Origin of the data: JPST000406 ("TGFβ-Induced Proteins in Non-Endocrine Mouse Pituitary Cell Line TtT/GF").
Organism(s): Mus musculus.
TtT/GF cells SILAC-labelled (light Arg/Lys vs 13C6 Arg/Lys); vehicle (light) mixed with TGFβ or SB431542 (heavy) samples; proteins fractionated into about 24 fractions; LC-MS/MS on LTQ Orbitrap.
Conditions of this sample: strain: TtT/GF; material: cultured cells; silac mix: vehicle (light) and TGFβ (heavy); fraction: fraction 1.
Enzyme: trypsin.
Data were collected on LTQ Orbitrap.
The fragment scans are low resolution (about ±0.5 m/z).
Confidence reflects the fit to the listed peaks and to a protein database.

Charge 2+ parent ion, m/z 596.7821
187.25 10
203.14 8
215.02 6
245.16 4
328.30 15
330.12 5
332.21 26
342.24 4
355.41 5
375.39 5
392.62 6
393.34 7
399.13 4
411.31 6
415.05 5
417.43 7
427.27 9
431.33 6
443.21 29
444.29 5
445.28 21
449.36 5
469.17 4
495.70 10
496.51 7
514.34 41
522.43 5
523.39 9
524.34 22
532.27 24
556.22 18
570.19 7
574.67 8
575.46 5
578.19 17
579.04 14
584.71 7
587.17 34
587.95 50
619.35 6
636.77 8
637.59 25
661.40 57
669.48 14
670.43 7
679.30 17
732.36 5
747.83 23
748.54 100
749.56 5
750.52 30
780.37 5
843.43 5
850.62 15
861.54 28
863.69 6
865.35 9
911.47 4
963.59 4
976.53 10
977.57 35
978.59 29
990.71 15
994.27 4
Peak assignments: y2 +FR(+6.02) at 328.30, y3 +D at 443.21, y4 +A at 514.34, y5 +F at 661.40, y6 +S at 748.54, y7 +I at 861.54, y7^2 at 431.33, y8 +E at 990.71, b2 +SD at 203.14, b3 +E at 332.21, b4 +I at 445.28, b5 +S at 532.27, b6 +F at 679.30, b7 +A at 750.52, b8 +D at 865.35, y7-H2O at 843.43, b4-H2O at 427.27, b7-H2O at 732.36, precursor-H2O^2 at 587.95, y3+i at 444.29, y6+i at 749.56
Possible identities:
#1 SDEISFADFR(+6.02): 99%
Mods: a heavy SILAC label on R10 | Molecular formula: C46[13C]6H75N13O19 | Monoisotopic mass: 1191.5503 Da | Cleavages seen: 7 of 9 | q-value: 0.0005 | Source protein: Rab3 GTPase-activating protein catalytic subunit (Rab3gap1, Q80UJ7) | Organism: Mus musculus